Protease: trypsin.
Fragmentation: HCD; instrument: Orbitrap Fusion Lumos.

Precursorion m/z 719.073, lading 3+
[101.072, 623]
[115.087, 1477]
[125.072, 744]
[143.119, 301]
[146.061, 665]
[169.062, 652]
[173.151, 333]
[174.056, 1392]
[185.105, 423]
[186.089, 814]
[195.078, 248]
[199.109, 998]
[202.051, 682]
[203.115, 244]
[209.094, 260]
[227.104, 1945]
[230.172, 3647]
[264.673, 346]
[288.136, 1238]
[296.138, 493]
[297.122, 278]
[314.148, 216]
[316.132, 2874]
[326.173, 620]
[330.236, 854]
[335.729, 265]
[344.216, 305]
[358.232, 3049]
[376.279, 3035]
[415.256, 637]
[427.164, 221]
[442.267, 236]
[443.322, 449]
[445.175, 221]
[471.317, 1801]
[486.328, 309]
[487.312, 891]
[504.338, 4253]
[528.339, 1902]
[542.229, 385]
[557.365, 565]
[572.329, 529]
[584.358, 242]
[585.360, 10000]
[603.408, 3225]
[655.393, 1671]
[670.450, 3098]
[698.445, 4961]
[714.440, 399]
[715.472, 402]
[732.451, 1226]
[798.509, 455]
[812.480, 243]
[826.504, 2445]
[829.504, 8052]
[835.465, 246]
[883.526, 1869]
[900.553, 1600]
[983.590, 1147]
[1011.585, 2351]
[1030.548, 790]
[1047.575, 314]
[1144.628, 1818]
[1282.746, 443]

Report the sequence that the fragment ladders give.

Precursor m/z = 719.073, charge = 3+, neutral mass = 2154.197 Da.

y series read C-terminus first; origin at water plus a proton (19.018):
y1 376.279: +357.261 = K(+229.16)
y2 504.338: +128.059 = Q
y3 603.408: +99.070 = V
y4 732.451: +129.043 = E
y5 829.504: +97.053 = P
y ion 1047.575: +218.071 = a gap (could be A + M(+15.99), or M + S, in either order)
y ion 1144.628: +97.053 = P
From the last y ion to the intact peptide (MH+): 1010.58 = an open gap

The b series is read from the N-terminus and starts from a proton (1.007):
b1 358.232: +357.225 = Q with the terminal +229.16
b2 471.317: +113.085 = L/I
b3 528.339: +57.022 = G
b4 585.360: +57.021 = G
b5 698.445: +113.085 = L/I
b6 826.504: +128.059 = Q
b7 883.526: +57.022 = G
b8 1011.585: +128.059 = Q

These steps get as far as [TMT6plex]-QLGGLQGQP[218.071 Da]PEVQK[TMT6plex], leaving the gaps open. Any L could be I.

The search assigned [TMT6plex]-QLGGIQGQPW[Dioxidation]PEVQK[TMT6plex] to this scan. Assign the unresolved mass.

218.071: W[Dioxidation], 218.069 by calculation
Peptide mass: 2154.184 Da (calculated).

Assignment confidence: highly likely, 90%
Identified fragments: 101.072 Q immonium, 186.089 internal-QG, 199.109 internal-PE-CO, 209.094 internal-PE-H2O, 227.104 internal-PE, 230.172 whole tag, 288.136 internal-PW[Dioxidation]-CO, 314.148 internal-QGQ, 316.132 internal-PW[Dioxidation], 326.173 internal-PEV, 330.236 a1, 358.232 b1, 376.279 y1, 415.256 y5++, 427.164 internal-W[Dioxidation]PE-H2O, 443.322 a2, 445.175 internal-W[Dioxidation]PE, 471.317 b2, 486.328 y2-H2O, 487.312 y2-NH3, 504.338 y2, 528.339 b3, 542.229 internal-PW[Dioxidation]PE, 557.365 a4, 585.360 b4, 603.408 y3, 670.450 a5, 698.445 b5, 714.440 y4-H2O, 732.451 y4, 798.509 a6, 812.480 y5-NH3, 826.504 b6, 829.504 y5, 883.526 b7, 983.590 a8, 1011.585 b8, 1030.548 y6-NH3, 1047.575 y6, 1144.628 y7